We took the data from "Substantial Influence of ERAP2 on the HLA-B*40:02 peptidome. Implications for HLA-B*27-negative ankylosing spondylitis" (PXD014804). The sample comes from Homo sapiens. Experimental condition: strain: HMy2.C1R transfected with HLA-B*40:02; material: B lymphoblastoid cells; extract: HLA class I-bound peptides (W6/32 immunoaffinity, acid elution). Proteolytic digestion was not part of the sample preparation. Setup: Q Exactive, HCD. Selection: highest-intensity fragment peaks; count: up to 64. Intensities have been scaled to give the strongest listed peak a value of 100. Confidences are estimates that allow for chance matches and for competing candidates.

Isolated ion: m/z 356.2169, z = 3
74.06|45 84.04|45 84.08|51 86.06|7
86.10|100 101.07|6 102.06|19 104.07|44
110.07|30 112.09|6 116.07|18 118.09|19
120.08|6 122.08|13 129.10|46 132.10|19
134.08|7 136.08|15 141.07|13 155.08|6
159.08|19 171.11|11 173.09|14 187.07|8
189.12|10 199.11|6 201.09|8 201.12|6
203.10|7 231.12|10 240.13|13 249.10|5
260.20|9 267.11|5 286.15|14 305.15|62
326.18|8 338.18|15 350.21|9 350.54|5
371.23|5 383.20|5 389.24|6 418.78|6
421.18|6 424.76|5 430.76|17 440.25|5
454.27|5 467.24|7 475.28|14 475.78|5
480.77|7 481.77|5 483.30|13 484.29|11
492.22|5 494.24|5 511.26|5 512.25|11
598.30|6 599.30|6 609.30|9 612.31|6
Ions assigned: {"y1 +V": 118.09, "y2 +A": 189.12, "y3 +H": 326.18, "y7^2": 418.78, "y8^2 +E": 483.30, "b8^2": 475.28, "y2-18": 171.11, "b7-18^2": 430.76, "a1": 74.06, "a2": 203.10, "precursor-17^3": 350.54, "Imm-E-18": 84.04, "Imm-K-17": 84.08, "Imm-L/I": 86.10, "Imm-E": 102.06, "Imm-H": 110.07, "Imm-R-17": 112.09}
Sequence: TERLIKHAV [near certain]
Modifications: none
Elemental formula: C47H83N15O13
Calculated mass: 1065.6295 Da
Cleavages seen: 5 of 8
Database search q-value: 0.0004
Protein match: 116 kDa U5 small nuclear ribonucleoprotein component (EFTUD2, Q15029)